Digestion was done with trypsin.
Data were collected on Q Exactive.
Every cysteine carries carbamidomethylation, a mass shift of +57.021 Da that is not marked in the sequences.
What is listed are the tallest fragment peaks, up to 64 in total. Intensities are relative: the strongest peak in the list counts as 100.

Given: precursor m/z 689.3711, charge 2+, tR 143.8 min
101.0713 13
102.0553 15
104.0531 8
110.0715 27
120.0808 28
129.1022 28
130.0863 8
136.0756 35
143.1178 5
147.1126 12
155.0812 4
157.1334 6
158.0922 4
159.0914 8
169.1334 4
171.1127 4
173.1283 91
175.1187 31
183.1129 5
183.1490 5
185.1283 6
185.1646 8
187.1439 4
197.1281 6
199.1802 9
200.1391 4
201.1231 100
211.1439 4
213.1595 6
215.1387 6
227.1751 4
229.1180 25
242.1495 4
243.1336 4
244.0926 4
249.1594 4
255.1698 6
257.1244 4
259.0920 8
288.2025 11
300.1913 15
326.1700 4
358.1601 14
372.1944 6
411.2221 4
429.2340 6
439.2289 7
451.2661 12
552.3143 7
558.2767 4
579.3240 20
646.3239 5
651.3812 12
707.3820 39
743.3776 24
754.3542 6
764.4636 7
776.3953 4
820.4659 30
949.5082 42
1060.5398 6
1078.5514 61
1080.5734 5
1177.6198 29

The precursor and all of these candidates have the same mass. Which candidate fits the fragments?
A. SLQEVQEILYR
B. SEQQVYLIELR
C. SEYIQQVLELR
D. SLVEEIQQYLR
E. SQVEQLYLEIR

The answer is SLVEEIQQYLR, option D.

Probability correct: 0.99
Identified fragments: [(101.0713, "Imm-Q"), (102.0553, "Imm-E"), (136.0756, "Imm-Y"), (158.0922, "y1-NH3"), (173.1283, "a2"), (175.1187, "y1"), (183.1129, "b2-H2O"), (185.1646, "LV-CO internal"), (201.1231, "b2"), (213.1595, "LV internal"), (215.1387, "EI-CO internal"), (229.1180, "VE internal"), (242.1495, "IQ internal"), (243.1336, "EI internal"), (257.1244, "QQ internal"), (259.0920, "EE internal"), (288.2025, "y2"), (300.1913, "b3"), (358.1601, "VEE internal"), (411.2221, "b4-H2O"), (429.2340, "b4"), (451.2661, "y3"), (558.2767, "b5"), (579.3240, "y4"), (707.3820, "y5"), (820.4659, "y6"), (949.5082, "y7"), (1060.5398, "y8-H2O"), (1078.5514, "y8"), (1177.6198, "y9")]